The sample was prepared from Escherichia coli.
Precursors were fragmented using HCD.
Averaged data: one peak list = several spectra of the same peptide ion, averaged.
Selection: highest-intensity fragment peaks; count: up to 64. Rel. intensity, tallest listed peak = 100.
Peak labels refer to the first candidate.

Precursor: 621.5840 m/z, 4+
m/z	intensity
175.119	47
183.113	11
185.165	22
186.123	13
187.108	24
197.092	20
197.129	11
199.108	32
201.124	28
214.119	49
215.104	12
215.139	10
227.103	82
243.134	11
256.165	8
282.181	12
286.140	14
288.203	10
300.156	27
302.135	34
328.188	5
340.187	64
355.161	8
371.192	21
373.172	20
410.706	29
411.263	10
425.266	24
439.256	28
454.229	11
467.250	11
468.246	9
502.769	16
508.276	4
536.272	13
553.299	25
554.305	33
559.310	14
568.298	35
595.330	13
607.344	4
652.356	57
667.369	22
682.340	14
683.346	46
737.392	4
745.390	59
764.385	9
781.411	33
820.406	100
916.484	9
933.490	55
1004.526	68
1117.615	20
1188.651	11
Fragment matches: 175.12: y1, 183.11: int(LS-H2O), 187.11: a2, 197.09: b2-H2O, 199.11: int(PE-CO), 201.12: int(LS), 215.10: b2, 215.14: int(EL-CO), 227.10: int(PE), 243.13: int(EL), 256.17: int(ALA), 286.14: int(VDA), 288.20: y2, 300.16: int(DAL), 302.14: int(SVD), 328.19: int(VEV), 340.19: int(PEL), 371.19: int(DALA), 373.17: int(SVDA), 410.71: y6^2, 425.27: y3, 439.26: int(PELV), 467.25: y7^2, 502.77: y8^2, 536.27: b5-H2O, 554.31: y4, 559.31: y9^2, 568.30: int(PELVE), 667.37: int(PELVEV), 683.35: y5, 745.39: y13^2, 764.39: b7-H2O, 820.41: y6, 933.49: y7, 1004.53: y8, 1117.62: y9, 1188.65: y10
Best match: VN[Deamidated]PELVEVLSVDALAIHEEHLR - 99%
Modifications: deamidation on N2
Formula: C110H179N29O36
Theoretical neutral mass: 2482.3068 Da
Share of listed intensity explained: 78%
Cleavages seen: 12 of 21
From protein: Glutamate synthase [NADPH] large chain (gltB, P09831)
Taxon: Escherichia coli